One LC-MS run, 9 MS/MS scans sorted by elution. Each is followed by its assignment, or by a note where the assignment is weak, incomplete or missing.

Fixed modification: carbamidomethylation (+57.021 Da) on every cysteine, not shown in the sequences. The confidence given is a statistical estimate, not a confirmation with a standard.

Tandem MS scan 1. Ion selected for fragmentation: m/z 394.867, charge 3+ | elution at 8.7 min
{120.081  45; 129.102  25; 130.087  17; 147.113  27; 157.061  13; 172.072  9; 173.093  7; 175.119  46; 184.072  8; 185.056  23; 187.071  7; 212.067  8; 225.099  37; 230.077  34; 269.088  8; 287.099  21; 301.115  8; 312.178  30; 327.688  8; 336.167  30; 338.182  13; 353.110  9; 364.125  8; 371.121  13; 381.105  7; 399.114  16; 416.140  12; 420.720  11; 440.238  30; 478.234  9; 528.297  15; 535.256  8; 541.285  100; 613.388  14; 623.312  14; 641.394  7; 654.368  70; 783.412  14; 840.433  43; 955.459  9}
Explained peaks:
y1	175.119
y2	312.178
y3	440.238
y4	541.285
y5	654.368
y5++	327.688
y6	783.412
y7	840.433
y7++	420.720
y8	955.459
y8++	478.234
y9++	535.256
GE internal	187.071
NN[+0.9840] internal	230.077
NN[+0.9840]G internal	287.099
NN[+0.9840]GE internal	416.140
Assignment: LNN[+0.9840]GEITQHR, 99%
Chemical formula: C48H79N17O18 | Intensity explained: 54% | Source protein: C4b-binding protein alpha chain (C4BPA, P04003) | Residues: 370-379 | Protein's organism: Homo sapiens

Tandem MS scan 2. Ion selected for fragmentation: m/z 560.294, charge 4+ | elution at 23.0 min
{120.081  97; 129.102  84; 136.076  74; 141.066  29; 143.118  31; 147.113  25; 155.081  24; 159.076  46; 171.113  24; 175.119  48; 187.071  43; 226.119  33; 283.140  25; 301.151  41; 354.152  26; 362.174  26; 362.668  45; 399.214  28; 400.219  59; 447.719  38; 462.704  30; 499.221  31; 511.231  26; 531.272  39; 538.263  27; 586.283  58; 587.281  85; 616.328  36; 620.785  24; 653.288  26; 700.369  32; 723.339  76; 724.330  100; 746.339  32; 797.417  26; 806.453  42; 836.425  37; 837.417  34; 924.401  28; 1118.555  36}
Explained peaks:
y1	147.113
y3	301.151
y4	400.219
y6	586.283
y7	723.339
y7++	362.174
y8	836.425
y10++	531.272
y11	1118.555
y12++	616.328
b6	724.330
b6++	362.668
b7	837.417
b8++	447.719
y1-H2O	129.102
y2-H2O	226.119
y3-H2O	283.140
b6-NH3++	354.152
LG-CO internal	143.118
GP internal	155.081
AD-CO internal	159.076
LG internal	171.113
AD internal	187.071
Assignment: KAEEEHLGILGPQLHADVGD[-18.0106]K, 90%
Chemical formula: C98H156N28O32 | Intensity explained: 59% | Source protein: Ceruloplasmin (CP, P00450) | Residues: 799-819 | Protein's organism: Homo sapiens

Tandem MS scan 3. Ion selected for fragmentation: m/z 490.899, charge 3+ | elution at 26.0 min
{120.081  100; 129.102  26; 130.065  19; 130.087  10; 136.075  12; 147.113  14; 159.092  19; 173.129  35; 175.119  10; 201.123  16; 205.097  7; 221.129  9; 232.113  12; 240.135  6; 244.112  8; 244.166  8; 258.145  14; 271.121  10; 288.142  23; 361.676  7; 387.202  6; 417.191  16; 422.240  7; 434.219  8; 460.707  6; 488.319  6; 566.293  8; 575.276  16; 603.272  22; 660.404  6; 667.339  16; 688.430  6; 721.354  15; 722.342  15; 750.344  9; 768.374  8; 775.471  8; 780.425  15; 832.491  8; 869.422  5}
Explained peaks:
y1	147.113
y3	422.240
y6	721.354
b3	417.191
b4	603.272
b5	750.344
y1-H2O	129.102
y1-NH3	130.087
y2-NH3	258.145
b2-NH3	271.121
a4	575.276
a5	722.342
F immonium	120.081
W immonium	159.092
Assignment: MREWFSET[-18.0106]FQK, 40%; else MREWFS[-18.0106]ETFQK, 25%; else MREWFSE[-18.0106]TFQK, 25%
Source protein: Apolipoprotein C-I (APOC1, P02654) | Residues: 64-74 | Protein's organism: Homo sapiens

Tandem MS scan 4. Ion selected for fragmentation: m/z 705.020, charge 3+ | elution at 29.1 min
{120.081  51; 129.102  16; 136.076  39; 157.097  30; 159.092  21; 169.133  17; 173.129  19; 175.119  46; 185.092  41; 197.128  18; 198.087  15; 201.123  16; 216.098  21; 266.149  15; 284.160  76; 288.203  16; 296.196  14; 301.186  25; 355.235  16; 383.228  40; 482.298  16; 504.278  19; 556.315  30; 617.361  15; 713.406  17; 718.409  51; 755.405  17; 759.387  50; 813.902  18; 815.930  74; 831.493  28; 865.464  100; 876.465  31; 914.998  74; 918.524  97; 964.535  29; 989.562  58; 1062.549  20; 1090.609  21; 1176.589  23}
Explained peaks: none
Assignment: unidentified

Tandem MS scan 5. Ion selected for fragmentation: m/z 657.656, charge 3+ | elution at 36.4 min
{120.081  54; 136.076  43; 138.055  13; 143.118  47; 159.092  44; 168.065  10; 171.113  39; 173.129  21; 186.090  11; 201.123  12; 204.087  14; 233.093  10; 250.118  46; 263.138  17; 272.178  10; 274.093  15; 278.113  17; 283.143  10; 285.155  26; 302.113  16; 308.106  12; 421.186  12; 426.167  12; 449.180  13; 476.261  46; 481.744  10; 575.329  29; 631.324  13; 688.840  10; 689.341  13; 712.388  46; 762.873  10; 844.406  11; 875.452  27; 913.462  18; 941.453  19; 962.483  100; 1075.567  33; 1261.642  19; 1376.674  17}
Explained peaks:
y2	263.138
y4	476.261
y5	575.329
y6	712.388
y7	875.452
y8	962.483
y8++	481.744
y9	1075.567
y10	1261.642
y10++	631.324
y11	1376.674
y11++	688.840
b2	171.113
b3	285.155
a2	143.118
IS-CO internal	173.129
IS internal	201.123
NY-CO internal	250.118
NY internal	278.113
DW internal	302.113
YFD internal	426.167
FDW internal	449.180
F immonium	120.081
Y immonium	136.076
W immonium	159.092
y11++ 13C	689.341
Assignment: VANYFDWISYHVGRPF, 99%
Chemical formula: C96H127N23O23 | Intensity explained: 82% | Source protein: Complement factor I (CFI, P05156) | Residues: 562-577 | Protein's organism: Homo sapiens

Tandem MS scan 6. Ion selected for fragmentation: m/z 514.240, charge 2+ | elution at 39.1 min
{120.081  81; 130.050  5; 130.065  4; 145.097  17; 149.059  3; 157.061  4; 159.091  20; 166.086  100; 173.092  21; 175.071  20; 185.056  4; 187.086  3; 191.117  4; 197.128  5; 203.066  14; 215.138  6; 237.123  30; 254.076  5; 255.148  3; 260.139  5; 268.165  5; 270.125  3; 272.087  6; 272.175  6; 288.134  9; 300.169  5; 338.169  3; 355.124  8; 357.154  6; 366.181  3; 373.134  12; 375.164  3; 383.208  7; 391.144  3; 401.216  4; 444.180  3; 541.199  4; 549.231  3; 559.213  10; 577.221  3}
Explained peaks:
y1	166.086
y2	237.123
y3	338.169
b2	203.066
b4	391.144
b5	577.221
b2-H2O	185.056
b3-H2O	272.087
b4-H2O	373.134
b5-H2O	559.213
a2	175.071
a5	549.231
TA-CO internal	145.097
TA internal	173.092
LT-H2O internal	197.128
LT internal	215.138
TW-CO internal	260.139
WL-CO internal	272.175
TW internal	288.134
WL internal	300.169
STW-H2O internal	357.154
STW internal	375.164
TWL-H2O internal	383.208
TWL internal	401.216
F immonium	120.081
W immonium	159.091
Assignment: DSSTWLTAF, 99%
Chemical formula: C47H66N10O16 | Intensity explained: 88% | Source protein: Complement C4-A (C4A, P0C0L4) | Residues: 1073-1081 | Protein's organism: Homo sapiens

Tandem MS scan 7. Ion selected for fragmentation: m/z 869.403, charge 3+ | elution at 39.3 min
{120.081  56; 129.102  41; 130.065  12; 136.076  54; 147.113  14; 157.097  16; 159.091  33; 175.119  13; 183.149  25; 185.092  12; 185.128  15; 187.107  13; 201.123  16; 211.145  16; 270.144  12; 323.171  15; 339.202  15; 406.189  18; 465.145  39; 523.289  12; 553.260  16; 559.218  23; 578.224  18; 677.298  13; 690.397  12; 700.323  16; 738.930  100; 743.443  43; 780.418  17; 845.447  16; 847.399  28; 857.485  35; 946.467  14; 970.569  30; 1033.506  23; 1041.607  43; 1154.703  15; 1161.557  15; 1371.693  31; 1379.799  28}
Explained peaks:
y1	147.113
y4	406.189
y5	553.260
y6	700.323
y7	847.399
y8	946.467
y9	1033.506
y10	1161.557
y12	1371.693
b3	465.145
b4	578.224
b5	677.298
y1-H2O	129.102
PAT internal	270.144
PIQ internal	339.202
PATCE internal	559.218
F immonium	120.081
W immonium	159.091
Assignment: MDW[+31.9898]LVPATCEPIQSVFFFSGDK, 80%; else M[+31.9898]DWLVPATCEPIQSVFFFSGDK, 10%
Source protein: Vitronectin (VTN, P04004) | Residues: 422-443 | Protein's organism: Homo sapiens

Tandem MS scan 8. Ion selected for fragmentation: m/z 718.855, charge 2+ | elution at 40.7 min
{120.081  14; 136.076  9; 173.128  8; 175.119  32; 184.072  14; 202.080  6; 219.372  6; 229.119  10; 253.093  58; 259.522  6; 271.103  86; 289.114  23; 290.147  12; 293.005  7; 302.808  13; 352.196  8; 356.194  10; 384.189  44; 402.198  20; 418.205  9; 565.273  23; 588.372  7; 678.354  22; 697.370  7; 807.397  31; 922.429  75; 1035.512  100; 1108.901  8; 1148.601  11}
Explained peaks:
y1	175.119
y2	290.147
y3	418.205
y4	565.273
y5	678.354
y6	807.397
y7	922.429
y8	1035.512
y9	1148.601
b2	202.080
b3	289.114
b4	402.198
b2-H2O	184.072
b3-H2O	271.103
b4-H2O	384.189
ID internal	229.119
F immonium	120.081
Assignment: [+43.0058]-ASSIIDELFQDR, 90%
Chemical formula: C61H97N17O23 | Intensity explained: 78% | Source protein: Clusterin (CLU, P10909) | Residues: 183-194 | Protein's organism: Homo sapiens

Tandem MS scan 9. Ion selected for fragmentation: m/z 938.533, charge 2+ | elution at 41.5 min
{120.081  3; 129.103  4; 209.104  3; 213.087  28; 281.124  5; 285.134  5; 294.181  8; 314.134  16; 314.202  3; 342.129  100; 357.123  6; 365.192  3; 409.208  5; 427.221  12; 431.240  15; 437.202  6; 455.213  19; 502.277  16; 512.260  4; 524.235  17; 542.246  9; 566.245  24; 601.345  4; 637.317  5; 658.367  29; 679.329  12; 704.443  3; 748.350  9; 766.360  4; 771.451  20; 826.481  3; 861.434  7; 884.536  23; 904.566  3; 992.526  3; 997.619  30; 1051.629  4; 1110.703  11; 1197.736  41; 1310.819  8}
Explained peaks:
y2	294.181
y3	431.240
y4	502.277
y5	601.345
y6	658.367
y7	771.451
y8	884.536
y9	997.619
y10	1110.703
y11	1197.736
y12	1310.819
y15++	826.481
b4	437.202
b5	566.245
b6	679.329
b7	766.360
b9	992.526
y1-H2O	129.103
b7-H2O	748.350
b8-H2O	861.434
a4	409.208
AH internal	209.104
PD internal	213.087
HF internal	285.134
PDE internal	342.129
GVAH internal	365.192
IPDE internal	455.213
PDEIS internal	542.246
F immonium	120.081
Assignment: [-18.0106]-EIPDEISILLLGVAHFK, 75%

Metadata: This one is from Homo sapiens. Sample conditions: material: serum; clinical group: HLA-conferred type 1 diabetes risk; time: time of delivery. Digested with trypsin. Instrument = Q Exactive HF; fragmentation = HCD.